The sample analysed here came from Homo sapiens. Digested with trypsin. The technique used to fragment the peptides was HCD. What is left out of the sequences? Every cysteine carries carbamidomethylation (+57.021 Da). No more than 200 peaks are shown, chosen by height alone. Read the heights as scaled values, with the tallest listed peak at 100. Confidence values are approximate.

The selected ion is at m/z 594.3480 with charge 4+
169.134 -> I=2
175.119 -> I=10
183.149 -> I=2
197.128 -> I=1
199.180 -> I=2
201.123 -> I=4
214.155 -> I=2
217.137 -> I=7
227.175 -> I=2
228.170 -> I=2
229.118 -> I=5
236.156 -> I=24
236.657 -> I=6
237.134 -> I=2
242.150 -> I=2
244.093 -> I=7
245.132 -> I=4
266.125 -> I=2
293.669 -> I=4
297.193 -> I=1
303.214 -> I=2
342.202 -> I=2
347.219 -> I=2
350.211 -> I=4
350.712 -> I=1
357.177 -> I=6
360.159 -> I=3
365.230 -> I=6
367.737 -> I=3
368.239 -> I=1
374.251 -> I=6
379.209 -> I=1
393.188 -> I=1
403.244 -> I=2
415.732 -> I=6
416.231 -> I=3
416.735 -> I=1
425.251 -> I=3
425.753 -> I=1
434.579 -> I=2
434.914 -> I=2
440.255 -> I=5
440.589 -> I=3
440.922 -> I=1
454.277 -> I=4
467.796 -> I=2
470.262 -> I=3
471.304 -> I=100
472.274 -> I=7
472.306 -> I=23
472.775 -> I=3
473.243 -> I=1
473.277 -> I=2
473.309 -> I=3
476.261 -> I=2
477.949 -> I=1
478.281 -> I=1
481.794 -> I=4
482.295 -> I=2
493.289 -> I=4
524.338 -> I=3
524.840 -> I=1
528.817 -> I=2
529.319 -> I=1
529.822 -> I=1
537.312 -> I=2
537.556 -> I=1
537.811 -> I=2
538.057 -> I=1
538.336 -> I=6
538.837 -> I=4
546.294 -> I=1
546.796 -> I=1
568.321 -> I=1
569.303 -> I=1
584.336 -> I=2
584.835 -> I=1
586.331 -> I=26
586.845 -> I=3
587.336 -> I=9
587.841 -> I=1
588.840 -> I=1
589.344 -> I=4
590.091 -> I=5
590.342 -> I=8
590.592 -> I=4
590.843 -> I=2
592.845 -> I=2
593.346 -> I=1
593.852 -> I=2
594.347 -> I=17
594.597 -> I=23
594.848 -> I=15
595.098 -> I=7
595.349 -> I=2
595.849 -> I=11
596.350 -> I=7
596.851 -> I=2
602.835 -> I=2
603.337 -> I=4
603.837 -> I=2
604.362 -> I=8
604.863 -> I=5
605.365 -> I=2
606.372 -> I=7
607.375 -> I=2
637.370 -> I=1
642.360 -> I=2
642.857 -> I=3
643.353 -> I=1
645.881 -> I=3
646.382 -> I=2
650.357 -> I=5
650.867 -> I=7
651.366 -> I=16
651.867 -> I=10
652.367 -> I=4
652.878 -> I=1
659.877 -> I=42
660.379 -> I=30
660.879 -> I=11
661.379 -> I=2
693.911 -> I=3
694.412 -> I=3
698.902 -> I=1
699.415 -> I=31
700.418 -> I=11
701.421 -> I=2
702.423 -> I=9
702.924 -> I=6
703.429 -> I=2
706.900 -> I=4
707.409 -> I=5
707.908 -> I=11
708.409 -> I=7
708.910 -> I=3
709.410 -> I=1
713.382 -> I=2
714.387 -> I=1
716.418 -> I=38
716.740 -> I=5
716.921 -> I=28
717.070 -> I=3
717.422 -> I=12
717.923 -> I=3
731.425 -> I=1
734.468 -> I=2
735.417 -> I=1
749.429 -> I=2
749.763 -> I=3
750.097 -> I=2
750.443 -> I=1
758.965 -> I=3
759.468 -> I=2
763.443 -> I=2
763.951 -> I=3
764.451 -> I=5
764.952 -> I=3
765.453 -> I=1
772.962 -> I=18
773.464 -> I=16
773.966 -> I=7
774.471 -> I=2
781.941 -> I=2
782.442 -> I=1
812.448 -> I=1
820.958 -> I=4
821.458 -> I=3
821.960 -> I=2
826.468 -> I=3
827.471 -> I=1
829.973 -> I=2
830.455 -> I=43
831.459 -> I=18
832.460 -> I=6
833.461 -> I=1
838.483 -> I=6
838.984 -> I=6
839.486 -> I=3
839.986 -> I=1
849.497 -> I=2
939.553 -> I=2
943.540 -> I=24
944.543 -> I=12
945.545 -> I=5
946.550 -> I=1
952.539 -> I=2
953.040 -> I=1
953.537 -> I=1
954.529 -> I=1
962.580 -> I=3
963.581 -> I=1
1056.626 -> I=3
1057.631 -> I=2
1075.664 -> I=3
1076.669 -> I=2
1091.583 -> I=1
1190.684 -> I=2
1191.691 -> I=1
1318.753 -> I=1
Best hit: KVHQLKDLLDQILMLDPAKR
Est. probability: 99%
Precursor error: +2.6 ppm | Explained intensity: 86% | Bonds covered: 19 of 19 | Protein: Serine/threonine-protein kinase PRP4 homolog (PRP4K, Q13523) | Taxon: Homo sapiens | Precursor neutral mass: 2373.363 Da | Residues the ladder does not order: none
Fragment ions:
  175.119 y1
  199.180 int. LL-CO
  201.123 int. DL-CO
  214.155 int. QL-CO
  217.137 int. LM-CO
  227.175 int. LL
  228.170 b2
  229.118 int. DL
  236.156 y4^2
  236.657 y4^2 isotope
  237.134 int. VH
  242.150 int. QL
  244.093 int. DQ
  245.132 int. LM
  266.125 int. HQ
  293.669 y5^2
  297.193 int. PAK
  303.214 y2
  342.202 int. DLL
  347.219 b3-H2O
  350.211 y6^2
  350.712 y6^2 isotope
  357.177 int. LDQ
  360.159 int. MLD
  365.230 b3
  367.737 b6^2
  368.239 b6^2 isotope
  374.251 y3
  379.209 int. HQL
  415.732 y7^2
  416.231 y7^2 isotope
  416.735 y7^2 2nd isotope
  425.251 b7^2
  425.753 b7^2 isotope
  440.255 b11^3
  440.589 b11^3 isotope
  440.922 b11^3 2nd isotope
  454.277 y4-NH3
  470.262 int. LLDQ
  471.304 y4
  472.274 y8^2
  472.306 y4 isotope
  472.775 y8^2 isotope
  473.243 int. LMLD
  473.277 y8^2 2nd isotope
  476.261 b4-NH3
  477.949 b12^3
  478.281 int. VHQL
  481.794 b8^2
  482.295 b8^2 isotope
  493.289 b4
  528.817 y9^2
  529.319 y9^2 isotope
  529.822 y9^2 2nd isotope
  537.556 y18^4
  537.811 y18^4 isotope
  538.057 y18^4 2nd isotope
  538.336 b9^2
  538.837 b9^2 isotope
  568.321 y5-H2O
  569.303 y5-NH3
  584.336 y10-NH3^2
  584.835 y10-NH3^2 isotope
  586.331 y5
  586.845 b10-H2O^2
  587.336 y5 isotope
  589.344 b5-NH3
  590.091 parent-NH3^4
  590.342 y15^3
  594.347 parent^4
  594.597 parent^4 isotope
  594.848 parent^4 2nd isotope
  595.098 parent^4 3rd isotope
  606.372 b5
  607.375 b5 isotope
  650.357 y11^2
  650.867 b11-H2O^2
  651.366 b11-NH3^2
  651.867 b11-NH3^2 isotope
  652.367 b11-NH3^2 2nd isotope
  659.877 b11^2
  660.379 b11^2 isotope
  660.879 b11^2 2nd isotope
  661.379 b11^2 3rd isotope
  699.415 y6
  700.418 y6 isotope
  701.421 y6 2nd isotope
  706.900 y12^2
  707.409 b12-H2O^2
  707.908 b12-NH3^2
  708.409 b12-NH3^2 isotope
  708.910 b12-NH3^2 2nd isotope
  709.410 b12-NH3^2 3rd isotope
  716.418 b12^2
  716.921 b12^2 isotope
  717.422 b12^2 2nd isotope
  717.923 b12^2 3rd isotope
  734.468 b6
  749.429 y19^3
  749.763 y19^3 isotope
  750.097 y19^3 2nd isotope
  763.443 y13^2
  763.951 b13-H2O^2
  764.451 b13-NH3^2
  764.952 b13-NH3^2 isotope
  765.453 b13-NH3^2 2nd isotope
  772.962 b13^2
  773.464 b13^2 isotope
  773.966 b13^2 2nd isotope
  774.471 b13^2 3rd isotope
  812.448 y7-H2O
  820.958 y14^2
  821.458 y14^2 isotope
  821.960 y14^2 2nd isotope
  829.973 b14-NH3^2
  830.455 y7
  831.459 y7 isotope
  832.460 y7 2nd isotope
  833.461 y7 3rd isotope
  838.483 b14^2
  838.984 b14^2 isotope
  839.486 b14^2 2nd isotope
  839.986 b14^2 3rd isotope
  849.497 b7
  943.540 y8
  944.543 y8 isotope
  945.545 y8 2nd isotope
  946.550 y8 3rd isotope
  952.539 b16^2
  953.040 b16^2 isotope
  953.537 b16^2 2nd isotope
  962.580 b8
  963.581 b8 isotope
  1056.626 y9
  1057.631 y9 isotope
  1075.664 b9
  1076.669 b9 isotope
  1190.684 b10
  1191.691 b10 isotope
  1318.753 b11